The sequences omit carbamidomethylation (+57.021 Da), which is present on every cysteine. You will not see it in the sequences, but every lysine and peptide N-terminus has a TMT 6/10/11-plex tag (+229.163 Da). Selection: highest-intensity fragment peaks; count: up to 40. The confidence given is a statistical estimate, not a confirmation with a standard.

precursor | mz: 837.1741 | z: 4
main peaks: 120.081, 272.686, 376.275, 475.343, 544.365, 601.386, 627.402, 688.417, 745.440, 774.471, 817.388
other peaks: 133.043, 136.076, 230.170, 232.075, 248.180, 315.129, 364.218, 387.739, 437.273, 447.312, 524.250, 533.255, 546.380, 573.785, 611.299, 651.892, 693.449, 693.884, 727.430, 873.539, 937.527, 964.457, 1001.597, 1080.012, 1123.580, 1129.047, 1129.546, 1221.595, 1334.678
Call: TDANGEFTVGIPHAGWW[Dioxidation]GVCALGSGPAK
Conf.: 0.20
Close rivals: TDANGEFTVGIPHAGW[Dioxidation]WGVCALGSGPAK 0.20
The peaks do not settle the modification site.
Precursor neutral mass: 3344.667 Da
Peak assignments (first sequence): 120.081: immonium F | 133.043: immonium C(cam) | 230.170: intact tag | 232.075: int CA | 272.686: y3++ | 364.218: y6-H2O++ | 376.275: y1 | 447.312: y2 | 544.365: y3 | 601.386: y4 | 688.417: y5 | 727.430: y6-H2O | 745.440: y6 | 817.388: b6 | 964.457: b7 | 1129.047: b19++ | 1129.546: b19++ 13C | 1221.595: b10 | 1334.678: b11

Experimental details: The material is from Oceanidesulfovibrio marinus. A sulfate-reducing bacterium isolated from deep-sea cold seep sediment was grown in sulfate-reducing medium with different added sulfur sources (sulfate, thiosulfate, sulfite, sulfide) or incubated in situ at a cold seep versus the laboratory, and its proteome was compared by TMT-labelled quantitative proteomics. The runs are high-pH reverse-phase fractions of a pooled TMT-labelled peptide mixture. Conditions of this sample: run type: fraction series; strain: CS1; material: cells. The peptides come from proteins digested with trypsin. Fragmentation: HCD; instrument: Q Exactive Plus.